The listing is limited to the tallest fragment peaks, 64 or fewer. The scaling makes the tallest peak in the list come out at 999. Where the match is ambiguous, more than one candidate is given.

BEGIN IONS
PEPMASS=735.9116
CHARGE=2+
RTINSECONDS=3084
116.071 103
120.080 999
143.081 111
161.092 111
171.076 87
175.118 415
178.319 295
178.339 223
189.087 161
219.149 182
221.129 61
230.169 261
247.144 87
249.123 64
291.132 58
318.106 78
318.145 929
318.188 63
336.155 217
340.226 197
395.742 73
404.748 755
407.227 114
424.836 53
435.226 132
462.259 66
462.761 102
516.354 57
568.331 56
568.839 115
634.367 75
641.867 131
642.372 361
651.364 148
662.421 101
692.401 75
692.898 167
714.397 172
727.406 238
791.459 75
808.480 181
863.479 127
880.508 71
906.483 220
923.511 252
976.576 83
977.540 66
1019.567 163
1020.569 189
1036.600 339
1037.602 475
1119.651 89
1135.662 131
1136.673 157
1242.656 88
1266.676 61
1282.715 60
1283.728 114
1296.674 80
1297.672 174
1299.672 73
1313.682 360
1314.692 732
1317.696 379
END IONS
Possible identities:
* STFVLDEFK[TMT6plex]R (secure)
Modifications: a TMT 6/10/11-plex tag on K9
Chemical formula: C65[13C]4H108N15[15N]O19
Calculated mass: 1469.8081 Da
Precursor mass error: +0.4 ppm
Matched intensity: 50%
Cleavages seen: 7 of 9
Precursor neutral mass: 1469.809 Da
Order not fixed by the main ion series: E7-K9
Identified fragments:
* 120.080 = imm. F
* 161.092 = a2
* 171.076 = b2-H2O
* 175.118 = y1
* 189.087 = b2
* 219.149 = int(FV-CO)
* 221.129 = int(TF-CO)
* 230.169 = cleaved tag
* 247.144 = int(FV)
* 249.123 = int(TF)
* 318.145 = b3-H2O
* 336.155 = b3
* 407.227 = a4
* 435.226 = b4
* 462.259 = y5++
* 568.331 = y7++
* 641.867 = y8++
* 662.421 = y3-NH3
* 692.401 = y9++
* 727.406 = parent-NH3++
* 791.459 = y4-NH3
* 808.480 = y4
* 906.483 = y5-NH3
* 923.511 = y5
* 1019.567 = y6-NH3
* 1020.569 = y6-NH3 isotope
* 1036.600 = y6
* 1135.662 = y7
* 1136.673 = y7 isotope
* 1282.715 = y8

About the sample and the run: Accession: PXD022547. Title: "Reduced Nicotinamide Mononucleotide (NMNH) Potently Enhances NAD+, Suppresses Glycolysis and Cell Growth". Organism: Homo sapiens. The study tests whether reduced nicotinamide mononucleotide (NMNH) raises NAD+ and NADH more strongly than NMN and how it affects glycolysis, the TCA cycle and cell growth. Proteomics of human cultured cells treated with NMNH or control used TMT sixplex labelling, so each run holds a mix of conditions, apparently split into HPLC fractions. Sample details: material: cultured cells. The protease used was trypsin. For these measurements the instrument was Orbitrap Fusion Lumos and fragmentation was done by HCD.